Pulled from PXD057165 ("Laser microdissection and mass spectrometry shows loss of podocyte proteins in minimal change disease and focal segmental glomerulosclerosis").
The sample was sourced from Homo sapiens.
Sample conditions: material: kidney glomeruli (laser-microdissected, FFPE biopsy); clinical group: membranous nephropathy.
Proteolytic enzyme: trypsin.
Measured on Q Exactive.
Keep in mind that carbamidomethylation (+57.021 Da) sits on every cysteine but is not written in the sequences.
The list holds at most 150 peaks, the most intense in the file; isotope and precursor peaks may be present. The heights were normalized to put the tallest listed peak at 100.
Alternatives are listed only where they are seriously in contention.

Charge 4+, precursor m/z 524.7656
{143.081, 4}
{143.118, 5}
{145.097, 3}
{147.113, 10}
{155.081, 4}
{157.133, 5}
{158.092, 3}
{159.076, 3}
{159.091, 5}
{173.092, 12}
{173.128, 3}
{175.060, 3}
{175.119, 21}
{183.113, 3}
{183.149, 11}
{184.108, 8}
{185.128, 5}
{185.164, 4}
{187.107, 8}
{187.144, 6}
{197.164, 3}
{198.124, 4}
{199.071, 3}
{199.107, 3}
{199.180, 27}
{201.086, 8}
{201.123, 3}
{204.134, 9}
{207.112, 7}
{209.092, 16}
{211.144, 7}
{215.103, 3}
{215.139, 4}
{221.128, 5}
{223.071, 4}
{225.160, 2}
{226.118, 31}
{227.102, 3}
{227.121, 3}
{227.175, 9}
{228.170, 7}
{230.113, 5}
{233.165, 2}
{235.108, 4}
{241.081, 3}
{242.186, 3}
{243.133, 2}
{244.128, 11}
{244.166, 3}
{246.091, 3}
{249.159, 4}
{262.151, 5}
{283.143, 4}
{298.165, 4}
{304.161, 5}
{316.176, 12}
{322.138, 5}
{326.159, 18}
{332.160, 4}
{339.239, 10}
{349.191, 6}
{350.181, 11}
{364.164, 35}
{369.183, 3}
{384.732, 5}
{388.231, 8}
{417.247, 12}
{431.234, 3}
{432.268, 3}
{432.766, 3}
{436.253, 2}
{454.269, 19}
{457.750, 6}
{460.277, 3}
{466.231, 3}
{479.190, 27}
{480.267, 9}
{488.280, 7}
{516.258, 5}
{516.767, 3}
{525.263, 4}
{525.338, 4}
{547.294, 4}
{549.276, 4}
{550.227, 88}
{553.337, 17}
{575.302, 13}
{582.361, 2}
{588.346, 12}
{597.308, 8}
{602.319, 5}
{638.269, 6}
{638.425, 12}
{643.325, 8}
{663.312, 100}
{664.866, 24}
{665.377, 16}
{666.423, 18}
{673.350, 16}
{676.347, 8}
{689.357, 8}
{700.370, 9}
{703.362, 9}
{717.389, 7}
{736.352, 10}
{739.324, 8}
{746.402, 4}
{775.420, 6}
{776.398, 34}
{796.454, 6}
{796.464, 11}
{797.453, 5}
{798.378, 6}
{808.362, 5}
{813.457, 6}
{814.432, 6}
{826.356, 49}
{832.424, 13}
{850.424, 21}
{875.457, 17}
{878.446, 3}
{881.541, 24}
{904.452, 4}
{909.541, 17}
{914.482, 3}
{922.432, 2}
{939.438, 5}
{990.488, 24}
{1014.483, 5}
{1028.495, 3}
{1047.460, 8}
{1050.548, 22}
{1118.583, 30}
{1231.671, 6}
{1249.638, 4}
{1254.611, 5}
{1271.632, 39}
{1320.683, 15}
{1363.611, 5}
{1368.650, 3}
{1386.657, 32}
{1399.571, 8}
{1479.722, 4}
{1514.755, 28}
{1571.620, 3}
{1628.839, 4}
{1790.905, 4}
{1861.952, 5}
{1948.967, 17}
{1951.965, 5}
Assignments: 175.119: y_1 +R, 304.161: y_2 +E, 417.247: y_3 +L, 488.280: y_4 +A, 466.231: y_8 2+, 1028.495: y_9 +P, 1271.632: y_11 +SR, 1386.657: y_12 +N[+0.9840], 1514.755: y_13 +K, 814.432: y_14 2+ +I, 1790.905: y_15 +Y, 1861.952: y_16 +A, 1948.967: y_17 +S, 235.108: b_2 +FS, 1479.722: b_13, 158.092: y_1-NH3, 1254.611: y_11-NH3, 1368.650: y_12-H2O, 1050.548: b_9-H2O, 207.112: a_2
Call: FSAYIKN[+0.9840]SRPEANEALER
Match probability: 70%
Runners-up: FSAYIKNSRPEAN[+0.9840]EALER 20%
These differ only in where the modification sits.
Protein match: Chloride intracellular channel protein 4 (CLIC4, Q9Y696) | Observed mass: 2095.033 Da